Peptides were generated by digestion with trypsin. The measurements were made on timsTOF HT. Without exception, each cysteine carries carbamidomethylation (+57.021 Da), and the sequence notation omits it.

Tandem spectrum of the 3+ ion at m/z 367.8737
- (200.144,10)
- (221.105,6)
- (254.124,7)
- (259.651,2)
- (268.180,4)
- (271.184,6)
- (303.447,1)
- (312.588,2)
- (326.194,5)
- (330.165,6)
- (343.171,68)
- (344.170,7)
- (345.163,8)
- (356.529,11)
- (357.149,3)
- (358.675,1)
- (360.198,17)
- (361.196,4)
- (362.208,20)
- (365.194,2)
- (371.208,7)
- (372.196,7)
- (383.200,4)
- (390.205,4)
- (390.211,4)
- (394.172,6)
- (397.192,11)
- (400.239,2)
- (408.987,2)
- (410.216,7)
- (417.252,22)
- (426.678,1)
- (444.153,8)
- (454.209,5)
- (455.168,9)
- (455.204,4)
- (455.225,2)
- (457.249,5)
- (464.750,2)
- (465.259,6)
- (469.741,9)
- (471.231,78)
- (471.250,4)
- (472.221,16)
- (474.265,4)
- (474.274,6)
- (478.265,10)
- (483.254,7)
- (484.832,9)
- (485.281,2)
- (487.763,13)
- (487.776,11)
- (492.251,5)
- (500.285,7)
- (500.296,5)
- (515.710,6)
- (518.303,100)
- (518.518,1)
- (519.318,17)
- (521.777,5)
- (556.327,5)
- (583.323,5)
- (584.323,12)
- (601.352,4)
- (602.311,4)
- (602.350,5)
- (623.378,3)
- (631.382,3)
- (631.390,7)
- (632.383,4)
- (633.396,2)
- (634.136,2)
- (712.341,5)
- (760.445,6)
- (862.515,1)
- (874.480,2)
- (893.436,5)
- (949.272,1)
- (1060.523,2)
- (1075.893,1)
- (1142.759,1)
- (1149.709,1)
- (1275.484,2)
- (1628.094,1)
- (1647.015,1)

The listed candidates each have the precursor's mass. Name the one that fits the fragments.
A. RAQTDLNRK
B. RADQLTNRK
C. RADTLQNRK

RADQLTNRK, option B. Counting the matched b and y ions gives 4 for A, 9 for B and 4 for C.

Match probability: 0.99
Interpreted peaks: 259.651 [y4(2+)], 343.171 [b3], 372.196 [internal TNR], 417.252 [y3], 454.209 [b4-17], 464.750 [y8-17(2+)], 469.741 [b8-17(2+)], 471.231 [b4], 478.265 [b8(2+)], 485.281 [internal LTNR], 500.296 [y4-18], 518.303 [y4], 584.323 [b5], 631.390 [y5], 874.480 [y7]